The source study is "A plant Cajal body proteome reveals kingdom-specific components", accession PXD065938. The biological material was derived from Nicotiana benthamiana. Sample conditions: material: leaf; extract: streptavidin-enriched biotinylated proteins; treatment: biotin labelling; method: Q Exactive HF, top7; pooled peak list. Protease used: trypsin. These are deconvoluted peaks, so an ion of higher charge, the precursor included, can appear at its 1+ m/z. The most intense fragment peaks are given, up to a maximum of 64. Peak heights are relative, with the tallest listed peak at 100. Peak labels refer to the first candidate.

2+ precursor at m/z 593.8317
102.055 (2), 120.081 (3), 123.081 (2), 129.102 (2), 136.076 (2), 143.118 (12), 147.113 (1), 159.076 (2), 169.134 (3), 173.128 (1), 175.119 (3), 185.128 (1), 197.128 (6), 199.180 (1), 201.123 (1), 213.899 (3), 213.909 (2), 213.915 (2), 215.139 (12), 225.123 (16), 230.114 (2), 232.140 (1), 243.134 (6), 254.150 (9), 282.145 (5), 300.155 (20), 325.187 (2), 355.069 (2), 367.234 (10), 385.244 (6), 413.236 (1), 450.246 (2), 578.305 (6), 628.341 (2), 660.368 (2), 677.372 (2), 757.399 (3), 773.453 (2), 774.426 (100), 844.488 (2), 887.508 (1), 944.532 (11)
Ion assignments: 175.119 y1; 450.246 y3; 578.305 y4; 677.372 y5; 774.426 y6; 887.508 y7; 944.532 y8; 243.134 b2; 300.155 b3; 413.236 b4; 757.399 y6-NH3; 225.123 b2-H2O; 282.145 b3-H2O; 102.055 a1; 215.139 a2; 385.244 a4; 169.134 internal PV-CO; 197.128 internal PV; 325.187 internal PVQ; 367.234 internal GLPV; 120.081 immonium F
ID: ELGLPVQFQR
Probability: 50%
Close rivals: ELGIPVQFQR, probability 50%
Precursor neutral mass: 1185.649 Da